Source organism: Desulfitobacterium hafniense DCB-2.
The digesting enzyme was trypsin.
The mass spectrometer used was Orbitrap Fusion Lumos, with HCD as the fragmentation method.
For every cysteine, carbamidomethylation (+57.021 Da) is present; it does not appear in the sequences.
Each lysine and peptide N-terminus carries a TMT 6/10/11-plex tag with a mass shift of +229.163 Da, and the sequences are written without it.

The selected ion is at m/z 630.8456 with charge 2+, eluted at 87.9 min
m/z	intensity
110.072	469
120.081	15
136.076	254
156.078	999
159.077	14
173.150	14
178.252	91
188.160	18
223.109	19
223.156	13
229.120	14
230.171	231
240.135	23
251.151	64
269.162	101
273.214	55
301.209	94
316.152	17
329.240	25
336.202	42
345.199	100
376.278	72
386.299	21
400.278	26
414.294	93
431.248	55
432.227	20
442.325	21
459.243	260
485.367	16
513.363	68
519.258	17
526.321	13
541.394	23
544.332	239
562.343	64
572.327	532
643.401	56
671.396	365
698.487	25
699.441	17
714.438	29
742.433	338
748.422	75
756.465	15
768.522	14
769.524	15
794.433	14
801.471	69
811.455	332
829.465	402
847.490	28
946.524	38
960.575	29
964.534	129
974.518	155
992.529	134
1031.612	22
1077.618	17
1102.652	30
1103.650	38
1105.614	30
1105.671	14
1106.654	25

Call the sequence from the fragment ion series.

Charge 2+ and m/z 630.8456 put the neutral mass of the precursor at 1259.677 Da.

y series | from C-terminus | start H2O + H+ (19.018):
y1 156.078: +137.060 = H
y2 269.162: +113.084 = L/I
y3 432.227: +163.065 = Y
y4 519.258: +87.031 = S
Between the last y ion and the whole peptide (MH+): 741.43 = a gap, left open

The b-ion series, read from the N-terminus, with a start of 1.007 (one proton):
b1 345.199: +344.192 = D with the terminal +229.16
b2 459.243: +114.044 = N
b3 572.327: +113.084 = L/I
b4 671.396: +99.069 = V
b5 742.433: +71.037 = A
b6 829.465: +87.032 = S
b7 992.529: +163.064 = Y
b8 1105.614: +113.085 = L/I
Last b ion to MH+ minus water: 137.06 = H

We match the spectrum to DNIVASYLH, calculated mass 1259.671 Da. The masses do not tell L from I, so that choice is not read from the ladders.

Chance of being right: 0.99
Peak assignments: 110.07 immonium H | 136.08 immonium Y | 156.08 y1 | 159.08 int(AS) | 230.17 cleaved tag | 251.15 y2-H2O | 269.16 y2 | 345.20 b1 | 431.25 a2 | 432.23 y3 | 459.24 b2 | 519.26 y4 | 544.33 a3 | 572.33 b3 | 643.40 a4 | 671.40 b4 | 714.44 a5 | 742.43 b5 | 801.47 a6 | 811.46 b6-H2O | 829.47 b6 | 964.53 a7 | 974.52 b7-H2O | 992.53 b7 | 1077.62 a8 | 1105.61 b8